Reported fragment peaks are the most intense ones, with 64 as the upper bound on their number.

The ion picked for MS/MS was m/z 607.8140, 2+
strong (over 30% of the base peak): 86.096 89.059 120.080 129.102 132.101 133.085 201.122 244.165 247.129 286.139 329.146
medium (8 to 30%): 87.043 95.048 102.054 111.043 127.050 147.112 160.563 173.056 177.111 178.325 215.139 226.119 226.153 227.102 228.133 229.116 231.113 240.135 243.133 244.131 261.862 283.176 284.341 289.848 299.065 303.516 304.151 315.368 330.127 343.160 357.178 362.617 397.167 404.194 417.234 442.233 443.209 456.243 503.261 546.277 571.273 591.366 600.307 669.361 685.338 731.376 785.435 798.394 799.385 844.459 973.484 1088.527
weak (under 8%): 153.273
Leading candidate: VNDINLEIGDL
How sure: 0.99
Modifications: none | Precursor error: -4.6 ppm | Share of listed intensity explained: 34% | Cleavages seen: 7 of 10 | Source protein: Hydrogenase maturation factor HypA (hypA, Q6M0H0) | Location: 31-41 | Neutral mass: 1213.613 Da | Termini: one end was not made by the enzyme | Residues whose order the peaks leave open: V1-D3, N5-L6
Annotation: {"86.096": "imm. L/I", "102.054": "imm. E", "132.101": "y1", "229.116": "y2-H2O", "247.129": "y2", "286.139": "y3-H2O", "304.151": "y3", "329.146": "b3", "343.160": "internal NDI", "357.178": "internal NLE", "417.234": "y4", "442.233": "b4", "456.243": "internal DINL", "546.277": "y5", "669.361": "b6", "798.394": "b7"}

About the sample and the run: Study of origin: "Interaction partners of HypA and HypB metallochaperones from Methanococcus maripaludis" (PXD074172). Biological source: Methanococcus maripaludis. Conditions of this sample: material: Strep-Tactin affinity-purified protein complexes. The peptides come from proteins digested with trypsin. Spectra were acquired on Orbitrap Fusion Lumos.